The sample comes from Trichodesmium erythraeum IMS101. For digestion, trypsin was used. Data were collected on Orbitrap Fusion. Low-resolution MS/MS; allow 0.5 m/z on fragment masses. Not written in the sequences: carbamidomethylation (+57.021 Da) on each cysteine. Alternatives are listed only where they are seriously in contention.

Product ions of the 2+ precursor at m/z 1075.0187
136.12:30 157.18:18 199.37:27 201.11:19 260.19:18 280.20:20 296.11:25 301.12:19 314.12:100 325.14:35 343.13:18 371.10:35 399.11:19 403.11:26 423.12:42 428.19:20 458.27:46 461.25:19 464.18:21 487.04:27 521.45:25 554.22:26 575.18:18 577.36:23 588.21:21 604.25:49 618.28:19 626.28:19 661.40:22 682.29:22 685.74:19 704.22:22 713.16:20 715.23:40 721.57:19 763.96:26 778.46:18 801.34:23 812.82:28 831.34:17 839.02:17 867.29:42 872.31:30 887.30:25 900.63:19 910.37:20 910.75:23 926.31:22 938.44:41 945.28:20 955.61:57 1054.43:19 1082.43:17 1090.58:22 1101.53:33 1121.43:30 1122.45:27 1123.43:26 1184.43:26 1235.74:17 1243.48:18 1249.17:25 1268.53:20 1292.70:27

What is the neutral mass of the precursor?
2148.023 Da, obtained as 2 × (m/z − 1.00728).

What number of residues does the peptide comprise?
Peptide length = 17 residues.

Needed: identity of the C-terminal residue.
K (lysine).

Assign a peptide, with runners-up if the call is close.
VVDINYDQTYQQQMYLK
Match probability: 99%

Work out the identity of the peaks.
136.12 [Imm-Y], 260.19 [y2], 296.11 [b3-H2O], 314.12 [b3], 423.12 [y3], 554.22 [y4], 682.29 [y5], 704.22 [b6], 801.34 [b7-H2O], 938.44 [y7], 1101.53 [y8]

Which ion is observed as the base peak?
Peak m/z 314.12 -> b3: the first 3 residues (VVD), charge 1+.

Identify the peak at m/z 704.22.
At m/z 704.22: b6, corresponding to the first 6 residues (VVDINY), charge 1+.

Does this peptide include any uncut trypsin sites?
Missed cleavages: none.